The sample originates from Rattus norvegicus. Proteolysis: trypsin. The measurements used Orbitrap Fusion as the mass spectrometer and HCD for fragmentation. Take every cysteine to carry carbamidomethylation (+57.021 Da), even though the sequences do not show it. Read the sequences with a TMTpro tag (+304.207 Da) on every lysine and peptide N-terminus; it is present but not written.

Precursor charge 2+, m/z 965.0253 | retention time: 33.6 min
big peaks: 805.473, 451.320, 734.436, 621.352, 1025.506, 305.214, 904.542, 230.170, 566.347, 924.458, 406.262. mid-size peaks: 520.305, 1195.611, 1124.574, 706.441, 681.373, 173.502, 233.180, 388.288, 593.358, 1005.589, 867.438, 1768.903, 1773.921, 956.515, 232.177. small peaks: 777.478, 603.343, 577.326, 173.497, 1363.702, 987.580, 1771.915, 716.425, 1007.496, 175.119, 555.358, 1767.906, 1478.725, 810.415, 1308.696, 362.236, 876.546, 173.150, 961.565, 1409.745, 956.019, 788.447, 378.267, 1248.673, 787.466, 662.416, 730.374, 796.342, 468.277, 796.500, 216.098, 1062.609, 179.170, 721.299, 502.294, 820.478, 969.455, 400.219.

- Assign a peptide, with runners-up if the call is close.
  TNTLAVTGGEDDK
ID confidence: 0.99

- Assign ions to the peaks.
  y1 at 451.320, y2 at 566.347, y3 at 681.373, y4 at 810.415, y5 at 867.438, y6 at 924.458, y7 at 1025.506, y8 at 1124.574, y9 at 1195.611, y10 at 1308.696, y11 at 1409.745, b1 at 406.262, b2 at 520.305, b3 at 621.352, b4 at 734.436, b5 at 805.473, b6 at 904.542, b7 at 1005.589, b8 at 1062.609, b10 at 1248.673, b11 at 1363.702, b12 at 1478.725, y7-H2O at 1007.496, b2-H2O at 502.294, b3-H2O at 603.343, b4-H2O at 716.425, b5-H2O at 787.466, b5-NH3 at 788.447, b7-H2O at 987.580, a1 at 378.267, a3 at 593.358, a4 at 706.441, a5 at 777.478, a6 at 876.546, p-H2O^2+ at 956.019, p-NH3^2+ at 956.515, internal NT at 216.098, internal NTLA at 400.219, cleaved tag at 305.214

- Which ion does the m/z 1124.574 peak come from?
  m/z: 1124.574 | Ion: y8 | Description: the last 8 residues (VTGGEDDK), charge 1+

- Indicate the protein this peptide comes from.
  Angio-associated, migratory cell protein (Aamp, G3V7V2), residues 104 to 116.